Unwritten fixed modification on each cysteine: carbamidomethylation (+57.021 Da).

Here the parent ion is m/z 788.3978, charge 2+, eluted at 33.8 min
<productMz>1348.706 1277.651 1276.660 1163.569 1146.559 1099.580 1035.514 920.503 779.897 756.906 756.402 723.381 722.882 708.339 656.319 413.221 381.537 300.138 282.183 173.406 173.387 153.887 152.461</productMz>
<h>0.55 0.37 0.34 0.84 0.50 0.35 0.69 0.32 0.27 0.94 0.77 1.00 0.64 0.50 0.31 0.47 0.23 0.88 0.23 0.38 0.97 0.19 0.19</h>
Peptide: MPAIQDLVQQM[+15.9949]TGK (90%)
PTMs: oxidation on M11
Molecular formula: C66H114N18O22S2
Calculated monoisotopic mass: 1574.7796 Da
Share of listed intensity explained: 76%
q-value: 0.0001
Protein's organism: Ferrimicrobium acidiphilum
Stretches of unproven order: P2-A3, L7-V8, Q9-K14
Fragment matches: 282.183 -> int PAI | 300.138 -> b3 | 413.221 -> b4 | 656.319 -> b6 | 708.339 -> y6 | 722.882 -> y13++ | 723.381 -> y13++ iso1 | 756.402 -> prec-CH4SO++ | 756.906 -> prec-CH4SO++ iso1 | 779.897 -> prec-NH3++ | 920.503 -> y8 | 1035.514 -> y9 | 1099.580 -> y10-CH4SO | 1146.559 -> y10-NH3 | 1163.569 -> y10 | 1276.660 -> y11

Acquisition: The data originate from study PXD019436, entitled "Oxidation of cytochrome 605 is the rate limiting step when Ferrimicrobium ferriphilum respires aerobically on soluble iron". The sample was obtained from Ferrimicrobium acidiphilum DSM 19497. The sample: run type: fraction series; strain: DSM 19497; material: cells; fraction: basic reverse phase fraction 05. The digest was prepared with trypsin. Fragmentation by HCD; spectra measured on Orbitrap Fusion.